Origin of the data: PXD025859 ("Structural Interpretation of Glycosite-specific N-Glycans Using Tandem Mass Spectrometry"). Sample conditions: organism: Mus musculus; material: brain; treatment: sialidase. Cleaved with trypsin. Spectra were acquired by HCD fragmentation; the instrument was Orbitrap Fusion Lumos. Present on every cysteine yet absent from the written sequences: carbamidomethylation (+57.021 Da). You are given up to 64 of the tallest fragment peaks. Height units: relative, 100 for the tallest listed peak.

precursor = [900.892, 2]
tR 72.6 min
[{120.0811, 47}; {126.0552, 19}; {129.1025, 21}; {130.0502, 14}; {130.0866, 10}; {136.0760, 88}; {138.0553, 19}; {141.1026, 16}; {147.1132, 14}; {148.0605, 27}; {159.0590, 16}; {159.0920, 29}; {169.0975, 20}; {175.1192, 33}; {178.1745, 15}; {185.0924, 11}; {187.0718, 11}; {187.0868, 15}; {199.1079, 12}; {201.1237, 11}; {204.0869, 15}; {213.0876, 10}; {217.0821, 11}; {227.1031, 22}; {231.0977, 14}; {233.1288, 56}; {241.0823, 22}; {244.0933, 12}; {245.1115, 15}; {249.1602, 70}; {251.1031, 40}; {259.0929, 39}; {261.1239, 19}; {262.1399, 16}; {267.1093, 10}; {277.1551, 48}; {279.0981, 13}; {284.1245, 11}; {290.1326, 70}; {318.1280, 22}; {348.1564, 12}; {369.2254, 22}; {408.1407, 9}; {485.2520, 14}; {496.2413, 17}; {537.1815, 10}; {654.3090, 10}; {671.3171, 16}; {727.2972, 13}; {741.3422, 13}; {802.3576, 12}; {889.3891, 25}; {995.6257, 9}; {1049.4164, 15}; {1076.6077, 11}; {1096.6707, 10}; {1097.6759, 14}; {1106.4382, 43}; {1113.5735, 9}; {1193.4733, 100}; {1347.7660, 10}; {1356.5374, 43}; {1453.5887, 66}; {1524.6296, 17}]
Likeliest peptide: YLAPYSGCSMGEYFR (0.99)
Modified residues: only the fixed ones
Chemical formula: C81H113N19O24S2
Cleavages seen: 11 of 14
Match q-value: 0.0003
Neutral mass: 1799.769 Da
Residues the ladder does not order: Y1-L2, G11-E12, Y13-F14
Explained peaks:
- Imm-F, 120.08
- Imm-Y, 136.08
- AP-CO internal, 141.10
- AP internal, 169.10
- y1+, 175.12
- GE internal, 187.07
- PY-CO internal, 233.13
- a2+, 249.16
- YS internal, 251.10
- PY internal, 261.12
- b2+, 277.16
- PYS internal, 348.16
- y3+, 485.25
- y5+, 671.32
- y12++, 727.30
- y6+, 802.36
- y7+, 889.39
- y8+, 1049.42
- y9+, 1106.44
- y10+, 1193.47
- y11+, 1356.54
- y12+, 1453.59
- y13+, 1524.63